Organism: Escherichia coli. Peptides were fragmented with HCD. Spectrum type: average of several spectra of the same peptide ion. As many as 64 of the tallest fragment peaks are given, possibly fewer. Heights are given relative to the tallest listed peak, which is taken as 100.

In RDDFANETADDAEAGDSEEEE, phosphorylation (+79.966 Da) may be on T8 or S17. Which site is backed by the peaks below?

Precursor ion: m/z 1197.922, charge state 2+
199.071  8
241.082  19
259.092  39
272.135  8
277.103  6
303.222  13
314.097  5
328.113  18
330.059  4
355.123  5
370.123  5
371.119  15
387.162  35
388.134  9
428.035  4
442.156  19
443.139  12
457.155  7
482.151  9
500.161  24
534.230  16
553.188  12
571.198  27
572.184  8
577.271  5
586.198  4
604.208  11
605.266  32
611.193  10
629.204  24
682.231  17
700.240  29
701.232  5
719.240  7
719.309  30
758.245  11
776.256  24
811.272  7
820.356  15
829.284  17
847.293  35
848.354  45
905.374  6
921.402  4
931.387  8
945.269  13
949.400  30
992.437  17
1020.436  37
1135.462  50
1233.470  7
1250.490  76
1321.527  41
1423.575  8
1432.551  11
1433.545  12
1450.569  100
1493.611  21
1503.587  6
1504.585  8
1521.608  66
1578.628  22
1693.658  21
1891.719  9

S17 is the site: RDDFANETADDAEAGDS[+79.9663]EEEE. For b11 at 1250.490, b13 at 1450.569 and b14 at 1521.608, S17 gives a match and placement on T8 gives none.

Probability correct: 99%
Peaks accounted for: 277.103 y2, 945.269 y8, 272.135 b2, 387.162 b3, 534.230 b4, 605.266 b5, 719.309 b6, 848.354 b7, 949.400 b8, 1020.436 b9, 1135.462 b10, 1250.490 b11, 1321.527 b12, 1450.569 b13, 1521.608 b14, 1578.628 b15, 1693.658 b16, 259.092 y2-H2O, 388.134 y3-H2O, 604.208 y5-H3PO4, 719.240 y6-H3PO4, 776.256 y7-H3PO4, 847.293 y8-H3PO4, 931.387 b8-H2O, 1233.470 b11-NH3, 1432.551 b13-H2O, 1433.545 b13-NH3, 1503.587 b14-H2O, 1504.585 b14-NH3, 1891.719 b18-H3PO4, 577.271 a5, 820.356 a7, 921.402 a8, 992.437 a9, 1493.611 a14